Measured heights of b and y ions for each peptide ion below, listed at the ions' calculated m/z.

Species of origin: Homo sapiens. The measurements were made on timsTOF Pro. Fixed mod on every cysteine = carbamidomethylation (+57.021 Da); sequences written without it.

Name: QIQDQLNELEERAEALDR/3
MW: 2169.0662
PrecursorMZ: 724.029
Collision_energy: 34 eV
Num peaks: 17
290.146 61 y2
370.208 75 b3
403.230 70 y3
474.267 38 y4
480.249 76 y8++
485.235 69 b4
544.770 67 y9++
601.312 35 y10++
665.833 39 y11++
722.855 62 y12++
779.397 54 y13++
784.389 100 b13++
843.426 61 y14++
900.940 76 y15++
959.490 58 y8
964.969 93 y16++
1021.511 73 y17++

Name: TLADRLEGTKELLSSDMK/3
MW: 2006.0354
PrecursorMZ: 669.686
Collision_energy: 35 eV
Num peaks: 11
278.153 54 y2
567.244 36 y5
607.822 43 b11++
664.364 55 b12++
670.388 31 b6
680.328 100 y6
856.452 17 b8
865.452 39 b16++
896.959 41 y16++
922.455 25 y8
957.500 5 b9

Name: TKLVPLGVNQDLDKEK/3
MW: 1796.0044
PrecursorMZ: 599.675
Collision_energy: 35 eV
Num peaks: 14
230.150 70 b2
343.234 65 b3
442.302 100 b4
519.277 79 y4
573.293 49 y10++
632.361 55 y5
678.362 87 y12++
709.461 36 b7
747.388 41 y6
808.529 85 b8
875.447 72 y7
989.490 43 y8
1145.580 75 y10
1258.664 45 y11

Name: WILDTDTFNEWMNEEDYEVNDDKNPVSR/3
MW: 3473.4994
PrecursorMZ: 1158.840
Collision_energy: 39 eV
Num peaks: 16
300.171 67 b2
413.255 76 b3
458.272 38 y4
528.282 53 b4
629.329 96 b5
744.356 7 b6
775.858 80 y13++
845.404 52 b7
961.922 100 y16++
992.472 25 b8
1027.442 63 y17++
1044.507 94 y9
1120.482 62 y18++
1185.003 78 y19++
1242.024 48 y20++
1315.559 76 y21++

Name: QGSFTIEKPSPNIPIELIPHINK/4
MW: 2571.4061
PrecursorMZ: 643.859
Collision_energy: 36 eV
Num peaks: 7
521.235 26 b5
587.353 31 y10++
608.352 100 y5
643.822 15 b12++
749.443 56 y13++
963.562 26 y8
1076.646 18 y9

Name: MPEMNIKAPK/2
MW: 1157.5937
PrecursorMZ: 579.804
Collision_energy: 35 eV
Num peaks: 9
315.203 100 y3
358.143 39 b3
443.298 71 y4
556.382 67 y5
670.425 47 y6
801.465 64 y7
915.443 50 b8
930.508 72 y8
1027.560 65 y9

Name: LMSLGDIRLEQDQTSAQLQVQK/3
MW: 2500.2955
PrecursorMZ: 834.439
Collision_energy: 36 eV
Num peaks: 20
275.171 83 y2
332.164 51 b3
374.240 82 y3
502.298 54 y4
565.812 100 y10++
615.382 41 y5
686.350 66 b12++
730.380 59 b7
743.441 78 y6
750.380 88 b13++
814.478 73 y7
879.938 84 b16++
901.510 26 y8
943.010 71 y16++
1002.558 71 y9
1029.035 91 y18++
1085.577 98 y19++
1128.608 30 b10
1129.093 61 y20++
1130.616 47 y10

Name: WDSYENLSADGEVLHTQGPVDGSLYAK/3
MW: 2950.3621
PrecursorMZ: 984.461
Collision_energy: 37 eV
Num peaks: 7
581.329 100 y5
681.251 97 b5
686.846 67 y13++
995.411 33 b8
1006.520 14 y10
1200.588 77 y23++
1383.149 95 y26++

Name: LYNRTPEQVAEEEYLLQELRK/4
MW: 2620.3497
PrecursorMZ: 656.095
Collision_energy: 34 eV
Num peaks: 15
416.298 51 y3
531.819 78 y8++
545.341 73 y4
596.340 98 y9++
648.346 61 b5
660.862 100 y10++
673.399 71 y5
715.849 58 b12++
786.483 8 y6
874.442 67 b7
899.567 65 y7
1002.500 69 b8
1101.569 43 b9
1191.673 81 y9
1449.758 50 y11